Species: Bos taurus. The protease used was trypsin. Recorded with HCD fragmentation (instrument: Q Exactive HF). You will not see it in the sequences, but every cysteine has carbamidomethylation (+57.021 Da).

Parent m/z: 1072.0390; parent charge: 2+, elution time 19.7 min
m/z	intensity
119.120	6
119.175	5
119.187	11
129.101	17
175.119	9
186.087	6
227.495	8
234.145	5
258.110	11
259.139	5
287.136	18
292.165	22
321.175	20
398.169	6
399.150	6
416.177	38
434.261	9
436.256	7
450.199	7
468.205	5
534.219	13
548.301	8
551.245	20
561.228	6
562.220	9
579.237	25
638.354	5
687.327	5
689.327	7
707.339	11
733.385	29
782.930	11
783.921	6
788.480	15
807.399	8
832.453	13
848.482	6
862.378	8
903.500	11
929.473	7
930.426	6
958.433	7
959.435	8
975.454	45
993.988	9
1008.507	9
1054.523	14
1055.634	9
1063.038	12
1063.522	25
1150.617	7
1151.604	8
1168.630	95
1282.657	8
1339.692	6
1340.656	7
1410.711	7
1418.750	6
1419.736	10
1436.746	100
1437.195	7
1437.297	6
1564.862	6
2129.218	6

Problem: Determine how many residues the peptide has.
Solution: 21 residues in total.

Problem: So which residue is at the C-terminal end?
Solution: K (lysine).

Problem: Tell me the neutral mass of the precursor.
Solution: Neutral mass: 2142.063 Da; formula: (m/z − 1.00728) × 2.

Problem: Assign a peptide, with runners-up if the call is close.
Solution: TGQEYKPGNPPAAVGQNISSK 99%

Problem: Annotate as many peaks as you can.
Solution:
y2 234.145
y3 321.175
y4 434.261
y5 548.301
y7 733.385
y8 832.453
y9 903.500
y12 1168.630
y13 1282.657
y14 1339.692
y15 1436.746
y16 1564.862
y16^2 782.930
b3 287.136
b4 416.177
b5 579.237
b6 707.339
b9 975.454
b14 1410.711
y1-H2O 129.101
y12-H2O 1150.617
y12-NH3 1151.604
y15-H2O 1418.750
y15-NH3 1419.736
b4-H2O 398.169
b4-NH3 399.150
b5-H2O 561.228
b5-NH3 562.220
b6-H2O 689.327
b9-NH3 958.433
a3 259.139
a5 551.245
parent-H2O^2 1063.038
parent-NH3^2 1063.522
internal GQ 186.087
internal QE 258.110
internal YK 292.165
internal PPAAV 436.256
b9-NH3 iso1 959.435

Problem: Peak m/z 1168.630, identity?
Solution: The m/z 1168.630 peak is y12, meaning the last 12 residues (PPAAVGQNISSK), charge 1+.